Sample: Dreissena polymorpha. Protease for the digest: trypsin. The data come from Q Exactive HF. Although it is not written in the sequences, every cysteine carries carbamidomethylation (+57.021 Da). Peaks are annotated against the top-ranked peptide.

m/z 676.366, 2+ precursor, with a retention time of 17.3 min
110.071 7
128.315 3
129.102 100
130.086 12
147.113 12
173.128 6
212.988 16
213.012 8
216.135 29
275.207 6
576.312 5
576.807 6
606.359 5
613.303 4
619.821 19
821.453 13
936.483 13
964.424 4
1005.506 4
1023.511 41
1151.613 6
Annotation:
* 147.113 = y1 +K
* 275.207 = y2 +K
* 606.359 = y5 +SLM
* 821.453 = y7 +SQ
* 936.483 = y8 +D
* 1023.511 = y9 +S
* 1151.613 = y10 +K
* 576.312 = y10(2+)
* 619.821 = y11(2+) +S
* 129.102 = y1-H2O
* 130.086 = y1-NH3
* 1005.506 = y9-H2O
* 173.128 = a2
* 216.135 = internal SK
Sequence: ISKSDSQSLMKK
P(correct): 99%
Close rivals: none
Molecular formula: C56H102N16O20S
Share of listed intensity explained: 85%
Bond coverage: 8 of 11
Source protein: Arginine kinase (DPMN_045310, A0A9D4I1A3)
Position in protein: 423-434
Organism: Dreissena polymorpha
Neutral mass: 1350.717 Da
Residues the ladder does not order: S6-Q7, S8-M10